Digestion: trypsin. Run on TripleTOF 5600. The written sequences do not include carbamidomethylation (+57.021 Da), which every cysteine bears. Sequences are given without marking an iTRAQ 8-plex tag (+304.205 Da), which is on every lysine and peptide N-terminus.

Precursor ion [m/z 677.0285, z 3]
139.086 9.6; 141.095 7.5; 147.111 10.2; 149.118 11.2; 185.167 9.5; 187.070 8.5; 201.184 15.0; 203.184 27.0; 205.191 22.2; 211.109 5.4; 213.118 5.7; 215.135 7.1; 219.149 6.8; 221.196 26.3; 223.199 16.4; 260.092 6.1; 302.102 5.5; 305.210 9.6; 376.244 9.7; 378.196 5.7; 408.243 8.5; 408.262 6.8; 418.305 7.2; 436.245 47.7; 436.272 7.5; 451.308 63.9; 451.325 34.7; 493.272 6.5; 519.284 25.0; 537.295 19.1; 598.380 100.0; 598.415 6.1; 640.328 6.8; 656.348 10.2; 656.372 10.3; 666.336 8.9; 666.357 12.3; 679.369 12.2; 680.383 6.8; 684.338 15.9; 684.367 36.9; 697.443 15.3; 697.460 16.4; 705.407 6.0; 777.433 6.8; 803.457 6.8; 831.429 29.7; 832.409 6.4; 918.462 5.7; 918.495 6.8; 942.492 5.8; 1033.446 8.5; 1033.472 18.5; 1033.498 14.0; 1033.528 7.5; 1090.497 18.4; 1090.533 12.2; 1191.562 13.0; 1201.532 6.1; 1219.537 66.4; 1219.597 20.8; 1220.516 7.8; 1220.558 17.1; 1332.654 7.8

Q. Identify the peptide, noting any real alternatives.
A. {"MTFFSDGELVFK": "99%"}

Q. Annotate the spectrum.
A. 451.325: y1 +K, 598.380: y2 +F, 697.460: y3 +V, 436.245: b1 +M, 537.295: b2 +T, 684.367: b3 +F, 831.429: b4 +F, 918.462: b5 +S, 1033.498: b6 +D, 1090.533: b7 +G, 1219.537: b8 +E, 1332.654: b9 +L, 519.284: b2-H2O, 666.357: b3-H2O, 1201.532: b8-H2O, 408.262: a1, 656.372: a3, 1191.562: a8, 187.070: internal GE, 305.210: intact tag